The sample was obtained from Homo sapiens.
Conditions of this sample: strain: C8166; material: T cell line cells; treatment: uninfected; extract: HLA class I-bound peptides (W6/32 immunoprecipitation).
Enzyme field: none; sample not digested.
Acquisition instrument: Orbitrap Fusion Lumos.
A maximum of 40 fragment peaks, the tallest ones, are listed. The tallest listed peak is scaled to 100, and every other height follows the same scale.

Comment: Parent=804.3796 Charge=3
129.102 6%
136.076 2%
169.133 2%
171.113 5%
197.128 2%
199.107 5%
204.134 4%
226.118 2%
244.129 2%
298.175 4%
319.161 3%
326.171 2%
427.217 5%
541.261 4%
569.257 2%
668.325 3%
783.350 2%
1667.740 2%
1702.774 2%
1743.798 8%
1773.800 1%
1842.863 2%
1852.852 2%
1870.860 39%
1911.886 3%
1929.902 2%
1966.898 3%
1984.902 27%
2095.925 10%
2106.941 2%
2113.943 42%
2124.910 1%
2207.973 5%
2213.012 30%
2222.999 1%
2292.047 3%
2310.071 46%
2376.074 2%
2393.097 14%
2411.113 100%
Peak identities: 204.134 y2 +KG, 319.161 y3 +D, 569.257 y5 +SY, 668.325 y6 +V, 783.350 y7 +D, 1702.774 y14, 1773.800 y15 +A, 1870.860 y16 +P, 1984.902 y17 +N, 2113.943 y18 +E, 2213.012 y19 +V, 2310.071 y20 +P, 199.107 b2 +TP, 298.175 b3 +V, 427.217 b4 +E, 541.261 b5 +N, 1743.798 b15, 1842.863 b16 +V, 1929.902 b17 +S, 2207.973 b19 +YD, 1852.852 y16-H2O, 1966.898 y17-H2O, 2095.925 y18-H2O, 2292.047 y20-H2O, 1911.886 b17-H2O, 171.113 a2, 2411.113 prec, 169.133 internal PV-CO, 197.128 internal PV, 244.129 internal DK, 326.171 internal PVE, 136.076 Imm-Y
Likeliest peptide: TPVENPAQIREMFDDVSYDKG - 99%
PTMs: none
Molecular formula: C104H159N27O37S
From protein: Endoplasmic reticulum aminopeptidase 1 (ERAP1, Q9NZ08)
Residues: 421-441
Species: Homo sapiens